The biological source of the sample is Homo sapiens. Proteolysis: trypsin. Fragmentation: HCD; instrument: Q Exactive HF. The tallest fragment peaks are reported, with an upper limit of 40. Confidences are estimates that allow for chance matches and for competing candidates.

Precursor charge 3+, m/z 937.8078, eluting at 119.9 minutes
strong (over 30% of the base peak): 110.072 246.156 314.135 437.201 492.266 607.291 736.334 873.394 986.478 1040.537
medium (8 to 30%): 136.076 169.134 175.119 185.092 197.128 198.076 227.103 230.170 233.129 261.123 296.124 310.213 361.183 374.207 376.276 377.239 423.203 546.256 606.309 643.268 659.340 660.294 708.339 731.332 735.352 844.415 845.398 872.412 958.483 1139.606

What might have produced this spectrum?
[TMT6plex]-FN[Deamidated]DEHIPESPYLVPVIAPSDDAR (0.99)

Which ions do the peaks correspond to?
175.119 y1
246.156 y2
361.183 y3
660.294 y6
731.332 y7
844.415 y8
1040.537 y10
1139.606 y11
377.239 b1
492.266 b2
607.291 b3
736.334 b4
873.394 b5
437.201 b5^2
986.478 b6
643.268 y6-NH3
708.339 a4
845.398 a5
958.483 a6
169.134 int(VP-CO)
185.092 int(SP)
197.128 int(VP)
227.103 int(PE)
233.129 int(PY-CO)
261.123 int(PY)
296.124 int(PES-H2O)
310.213 int(LVP)
314.135 int(PES)
374.207 int(PYL)
110.072 immonium H
136.076 immonium Y
230.170 tag ion

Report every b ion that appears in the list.
b1, b2, b3, b4, b5 and b6.